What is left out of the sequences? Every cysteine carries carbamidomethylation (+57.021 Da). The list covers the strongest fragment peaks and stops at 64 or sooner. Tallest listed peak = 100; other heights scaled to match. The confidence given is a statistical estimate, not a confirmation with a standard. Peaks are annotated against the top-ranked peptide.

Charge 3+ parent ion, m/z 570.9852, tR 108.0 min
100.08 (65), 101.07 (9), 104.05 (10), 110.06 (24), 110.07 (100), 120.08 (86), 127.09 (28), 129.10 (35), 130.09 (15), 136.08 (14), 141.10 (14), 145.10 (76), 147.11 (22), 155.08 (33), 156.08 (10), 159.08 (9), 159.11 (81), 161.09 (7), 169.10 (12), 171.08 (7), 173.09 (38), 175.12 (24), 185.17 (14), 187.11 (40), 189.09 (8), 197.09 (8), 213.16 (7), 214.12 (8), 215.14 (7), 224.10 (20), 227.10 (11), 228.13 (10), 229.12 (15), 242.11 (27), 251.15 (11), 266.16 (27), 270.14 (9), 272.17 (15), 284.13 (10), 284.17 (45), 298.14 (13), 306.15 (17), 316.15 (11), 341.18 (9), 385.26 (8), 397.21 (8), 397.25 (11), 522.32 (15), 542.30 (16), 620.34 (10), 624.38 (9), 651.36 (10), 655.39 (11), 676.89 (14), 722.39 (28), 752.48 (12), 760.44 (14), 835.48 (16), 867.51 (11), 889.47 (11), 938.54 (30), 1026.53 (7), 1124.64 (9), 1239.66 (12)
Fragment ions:
H immonium 110.07
a_2 145.10
y_2 284.17
b_2 173.09
y_1-H2O 129.10
b_2-H2O 155.08
y_8 938.54
y_2-H2O 266.16
b_3-H2O 242.11
y_1 147.11
y_1-NH3 130.09
y_12 2+ 676.89
internal IDS-H2O 298.14
y_11 1239.66
y_6 752.48
y_7 867.51
y_3 397.25
internal IDS 316.15
y_11 2+ 620.34
b_4-H2O 341.18
y_10 1124.64
y_5 624.38
Peptide matches:
1. ATSVIDSVADKNIIHK (99%)
Modified residues: none
Elemental formula: C74H127N21O25
Matched intensity: 43%
Bonds covered: 11 of 15
Protein match: Small ribosomal subunit protein bS20 (rpsT, Q7WKV2)
Species: Bordetella bronchiseptica
Precursor neutral mass: 1709.934 Da
Residues the ladder does not order: A1-T2, S3-V4, S7-V8, N12-I13
Likely co-fragmented peptide: TGFLAEHLPR, 2+, precursor 570.81. Ions: b_2 159.08, y_1 175.12, y_2 272.17, b_3 306.15, y_3 385.26, y_4 522.32, y_5 651.36, y_6 722.39, y_7 835.48

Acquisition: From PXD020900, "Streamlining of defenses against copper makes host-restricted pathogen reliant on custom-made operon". The sample was obtained from Bordetella bronchiseptica. Recorded for this sample: material: cells; medium: Stainer-Scholte medium. Digestion: trypsin. Measurements were performed with Q Exactive as the instrument.